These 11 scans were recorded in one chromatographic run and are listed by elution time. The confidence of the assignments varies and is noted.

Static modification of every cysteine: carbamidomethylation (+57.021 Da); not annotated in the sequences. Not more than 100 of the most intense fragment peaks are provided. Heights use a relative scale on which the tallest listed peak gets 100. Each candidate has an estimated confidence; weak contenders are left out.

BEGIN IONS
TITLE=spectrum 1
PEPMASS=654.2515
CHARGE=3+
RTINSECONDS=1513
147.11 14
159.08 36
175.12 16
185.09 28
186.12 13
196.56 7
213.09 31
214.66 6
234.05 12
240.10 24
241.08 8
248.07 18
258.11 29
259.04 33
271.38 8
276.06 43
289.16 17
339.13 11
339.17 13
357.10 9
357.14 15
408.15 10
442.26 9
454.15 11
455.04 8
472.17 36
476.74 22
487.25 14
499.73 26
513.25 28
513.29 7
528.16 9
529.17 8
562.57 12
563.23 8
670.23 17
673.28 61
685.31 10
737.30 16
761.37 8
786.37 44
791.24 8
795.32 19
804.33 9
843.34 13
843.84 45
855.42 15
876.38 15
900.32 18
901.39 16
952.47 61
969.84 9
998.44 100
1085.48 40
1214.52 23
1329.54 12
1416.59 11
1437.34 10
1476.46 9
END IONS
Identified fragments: 175.12 -> y1 +R; 289.16 -> y2 +N; 513.25 -> y4 +SH; 673.28 -> y5 +C; 786.37 -> y6 +I; 901.39 -> y7 +D; 998.44 -> y8 +P; 499.73 -> y8++; 1085.48 -> y9 +S; 1214.52 -> y10 +E; 1329.54 -> y11 +D; 1416.59 -> y12 +S; 737.30 -> y13++ +G; 843.34 -> y15++ +PD; 562.57 -> y15+++; 276.06 -> b2 +DC; 248.07 -> a2; 185.09 -> int SP; 213.09 -> int PD; 357.14 -> int PDGS; 472.17 -> int PDGSD
Proposed sequence: DCPDGSDESPDICSHNR
How sure: 0.99
Elemental formula: C74H113N25O34S2
Precursor mass error: +0.2 ppm
Explained intensity: 51%
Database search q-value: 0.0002
From protein: LDL receptor related protein 1 (LRP1, A0A671UYE3)
Observed mass: 1959.733 Da

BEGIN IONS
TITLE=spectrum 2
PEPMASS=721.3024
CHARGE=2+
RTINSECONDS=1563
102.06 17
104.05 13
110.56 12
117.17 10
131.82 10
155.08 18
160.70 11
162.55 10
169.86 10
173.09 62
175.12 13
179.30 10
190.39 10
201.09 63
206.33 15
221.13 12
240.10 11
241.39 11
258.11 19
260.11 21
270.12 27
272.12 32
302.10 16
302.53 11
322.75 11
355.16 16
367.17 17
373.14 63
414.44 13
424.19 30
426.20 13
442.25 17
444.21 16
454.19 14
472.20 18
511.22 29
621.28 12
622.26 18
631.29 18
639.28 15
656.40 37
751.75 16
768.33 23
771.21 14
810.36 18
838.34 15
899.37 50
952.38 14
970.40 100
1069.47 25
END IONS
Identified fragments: 270.12 -> y2 +HN; 367.17 -> y3 +P; 424.19 -> y4 +G; 511.22 -> y5 +S; 639.28 -> y6 +Q; 768.33 -> y7 +E; 899.37 -> y8 +M; 970.40 -> y9 +A; 1069.47 -> y10 +V; 201.09 -> b2 +AE; 258.11 -> b3 +G; 373.14 -> b4 +D; 472.20 -> b5 +V; 621.28 -> y6-H2O; 622.26 -> y6-NH3; 240.10 -> b3-H2O; 454.19 -> b5-H2O; 173.09 -> a2; 444.21 -> a5; 155.08 -> int GP; 272.12 -> int GDV; 302.10 -> int EGD; 102.06 -> immonium E; 104.05 -> immonium M
Proposed sequence: AEGDVAMEQSGPHN
How sure: 0.99
Elemental formula: C57H88N18O24S
Precursor mass error: -2.6 ppm
Explained intensity: 66%
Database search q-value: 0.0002
From protein: Perilipin (plin3, A0A671XBN6)
Observed mass: 1440.590 Da

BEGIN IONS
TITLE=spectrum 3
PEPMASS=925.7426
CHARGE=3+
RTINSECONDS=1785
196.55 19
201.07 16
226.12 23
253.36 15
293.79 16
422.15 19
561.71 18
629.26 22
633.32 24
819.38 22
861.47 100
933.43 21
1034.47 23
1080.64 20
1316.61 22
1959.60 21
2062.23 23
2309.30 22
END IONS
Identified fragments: 633.32 -> y6; 819.38 -> y8 +GE; 933.43 -> y9 +N; 1034.47 -> y10 +T; 1316.61 -> y13 +GPQ
Proposed sequence: SPEQGEVTQTEGSEGPQTNGETAEGQK
How sure: 0.60
Observed mass: 2774.206 Da

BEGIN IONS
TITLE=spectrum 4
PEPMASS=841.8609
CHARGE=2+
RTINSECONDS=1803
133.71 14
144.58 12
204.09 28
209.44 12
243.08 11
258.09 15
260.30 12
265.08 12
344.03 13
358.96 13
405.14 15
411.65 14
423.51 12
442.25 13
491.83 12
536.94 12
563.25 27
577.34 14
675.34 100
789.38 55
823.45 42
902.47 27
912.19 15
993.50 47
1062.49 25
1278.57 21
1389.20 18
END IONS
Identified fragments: 675.34 -> y6; 789.38 -> y7 +N; 902.47 -> y8 +L; 1062.49 -> y9 +C; 1278.57 -> y11 +SE; 405.14 -> b4; 258.09 -> b3-H2O
Proposed sequence: MSGESECLNPSTQSR
How sure: 0.90
Elemental formula: C64H107N21O28S2
Precursor mass error: +2.2 ppm
Explained intensity: 42%
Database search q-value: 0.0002
From protein: non-specific serine/threonine protein kinase (SLK, A0A671VRZ0)
Observed mass: 1681.707 Da

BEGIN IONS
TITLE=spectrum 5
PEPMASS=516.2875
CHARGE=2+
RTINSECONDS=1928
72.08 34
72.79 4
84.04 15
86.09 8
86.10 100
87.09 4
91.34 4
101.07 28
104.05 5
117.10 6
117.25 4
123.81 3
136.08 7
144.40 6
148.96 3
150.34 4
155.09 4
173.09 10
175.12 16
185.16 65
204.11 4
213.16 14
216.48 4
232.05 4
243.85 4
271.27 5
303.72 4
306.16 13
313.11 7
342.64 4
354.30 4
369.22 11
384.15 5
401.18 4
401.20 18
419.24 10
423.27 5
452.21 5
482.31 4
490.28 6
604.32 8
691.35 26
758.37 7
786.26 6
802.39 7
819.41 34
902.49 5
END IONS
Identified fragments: 175.12 -> y1 +R; 306.16 -> y2 +M; 419.24 -> y3 +I; 490.28 -> y4 +A; 604.32 -> y5 +N; 691.35 -> y6 +S; 819.41 -> y7 +Q; 213.16 -> b2 +IV; 802.39 -> y7-NH3; 401.20 -> y7-H2O++; 185.16 -> a2; 401.18 -> int QSNA; 72.08 -> immonium V; 84.04 -> immonium Q-NH3; 86.10 -> immonium L/I; 101.07 -> immonium Q; 104.05 -> immonium M
Proposed sequence: IVQSNAIMR
How sure: 0.99
Elemental formula: C43H78N14O13S
Precursor mass error: +1.1 ppm
Explained intensity: 72%
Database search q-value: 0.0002
From protein: glutathione transferase (GSTM3, A0A671TME4)
Observed mass: 1030.560 Da

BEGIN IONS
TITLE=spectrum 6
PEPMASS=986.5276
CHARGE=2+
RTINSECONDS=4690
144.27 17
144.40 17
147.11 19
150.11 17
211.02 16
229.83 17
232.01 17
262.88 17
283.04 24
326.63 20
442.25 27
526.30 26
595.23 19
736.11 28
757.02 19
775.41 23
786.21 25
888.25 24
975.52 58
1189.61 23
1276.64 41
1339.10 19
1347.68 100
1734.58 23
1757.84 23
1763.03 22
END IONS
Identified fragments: 775.41 -> y8; 975.52 -> y10 +SL; 1189.61 -> y12 +DV; 1276.64 -> y13 +S; 1347.68 -> y14 +A; 526.30 -> b5
Proposed sequence: LVANQVASDVSLTGGSAVQR
How sure: 0.90
Elemental formula: C82H142N26O30
Precursor mass error: +1.1 ppm
Explained intensity: 40%
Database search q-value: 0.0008
From protein: Protein sel-1 homolog 1 (SEL1L, A0A671YDA7)
Observed mass: 1971.041 Da

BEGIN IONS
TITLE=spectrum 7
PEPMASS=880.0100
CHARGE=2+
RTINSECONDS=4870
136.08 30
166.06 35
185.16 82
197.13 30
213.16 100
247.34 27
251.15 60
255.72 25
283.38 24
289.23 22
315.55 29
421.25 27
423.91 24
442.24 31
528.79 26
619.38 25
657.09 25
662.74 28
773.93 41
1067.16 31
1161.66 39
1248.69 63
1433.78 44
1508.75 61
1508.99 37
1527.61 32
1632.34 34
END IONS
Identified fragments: 1161.66 -> y10; 1248.69 -> y11 +S; 1433.78 -> y13 +GQ; 773.93 -> y14++ +I; 213.16 -> b2 +IV; 185.16 -> a2; 136.08 -> immonium Y
Proposed sequence: IVIGQSYEGRPLSVLK
How sure: 0.90
Elemental formula: C80H135N21O23
Precursor mass error: +0.8 ppm
Explained intensity: 39%
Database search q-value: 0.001
From protein: Carboxypeptidase A1 (CPA1, A0A671V097)
Observed mass: 1758.005 Da

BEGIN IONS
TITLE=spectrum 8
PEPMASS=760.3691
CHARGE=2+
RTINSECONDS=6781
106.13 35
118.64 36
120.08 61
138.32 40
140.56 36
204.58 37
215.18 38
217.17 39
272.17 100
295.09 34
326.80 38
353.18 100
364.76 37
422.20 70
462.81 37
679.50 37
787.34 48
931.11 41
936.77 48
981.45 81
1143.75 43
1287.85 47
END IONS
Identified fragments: 981.45 -> y8; 353.18 -> b3 +[-17.0265]-QLQ; 422.20 -> b4-H2O
Proposed sequence: [-17.0265]-QLQSVEDYQDLAK
How sure: 0.60
Observed mass: 1518.724 Da

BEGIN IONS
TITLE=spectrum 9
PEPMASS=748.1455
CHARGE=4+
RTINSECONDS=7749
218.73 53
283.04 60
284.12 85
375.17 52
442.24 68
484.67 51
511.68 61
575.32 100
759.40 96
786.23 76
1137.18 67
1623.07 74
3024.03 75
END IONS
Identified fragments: 575.32 -> y5; 759.40 -> y7 +PS; 375.17 -> b3 +TLC; 284.12 -> int PAD
Proposed sequence: TLCPELPKDDAAPADLSPILLPSPPAYK
How sure: 0.60
Observed mass: 2988.553 Da

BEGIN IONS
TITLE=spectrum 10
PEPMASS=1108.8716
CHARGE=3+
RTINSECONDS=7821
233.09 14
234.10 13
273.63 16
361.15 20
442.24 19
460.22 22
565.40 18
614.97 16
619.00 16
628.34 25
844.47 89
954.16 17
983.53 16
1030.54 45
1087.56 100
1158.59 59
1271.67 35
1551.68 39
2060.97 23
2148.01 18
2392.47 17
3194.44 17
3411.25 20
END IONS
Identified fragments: 844.47 -> y8; 1030.54 -> y10 +GE; 1087.56 -> y11 +G; 1158.59 -> y12 +A; 1271.67 -> y13 +L; 233.09 -> b2 +TM; 361.15 -> b3 +Q; 460.22 -> b4 +V; 1551.68 -> b13
Proposed sequence: TMQVFEEGRTEGWGATCLLAGGEPTVELTGK
How sure: 0.90
Elemental formula: C143H226N38O49S2
Precursor mass error: +3.8 ppm
Explained intensity: 63%
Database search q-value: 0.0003
From protein: Glycerate kinase (GLYCTK, A0A671W8V3)
Observed mass: 3323.593 Da

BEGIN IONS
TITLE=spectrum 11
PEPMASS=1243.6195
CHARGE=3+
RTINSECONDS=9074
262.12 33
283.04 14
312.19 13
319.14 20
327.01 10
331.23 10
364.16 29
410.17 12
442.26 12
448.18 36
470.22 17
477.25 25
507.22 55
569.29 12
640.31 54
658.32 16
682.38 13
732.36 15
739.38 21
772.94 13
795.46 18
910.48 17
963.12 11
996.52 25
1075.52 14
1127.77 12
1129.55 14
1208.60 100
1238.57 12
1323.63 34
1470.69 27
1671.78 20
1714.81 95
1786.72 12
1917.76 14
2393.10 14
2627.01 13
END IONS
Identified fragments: 364.16 -> y3 +CGK; 477.25 -> y4 +L; 640.31 -> y5 +Y; 739.38 -> y6 +V; 996.52 -> y9 +TGV; 1208.60 -> y11 +PD; 1323.63 -> y12 +D; 1470.69 -> y13 +F; 1714.81 -> y15 +PF; 262.12 -> b2 +NF; 319.14 -> b3 +G; 448.18 -> b4 +E; 658.32 -> b6 +PL; 1129.55 -> b10; 1671.78 -> b16-H2O; 312.19 -> int PLT; 410.17 -> int FFD; 470.22 -> int PDTGV; 507.22 -> int PFFD; 569.29 -> int PDTGVV; 682.38 -> int PLTLQE
Proposed sequence: NFGEPLTLQELDTSSGVLLPFFDPDTGVVYLCGK
How sure: 0.90
Elemental formula: C170H258N38O54S
Precursor mass error: +0.9 ppm
Explained intensity: 76%
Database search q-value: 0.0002
From protein: Coronin (coro1a, A0A671YCK9)
Observed mass: 3727.837 Da

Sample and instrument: The sample was obtained from Sparus aurata. Sample conditions: material: liver; trial: net handling; time: 45 days. The protein sample was treated with trypsin for digestion. MS instrument: Q Exactive.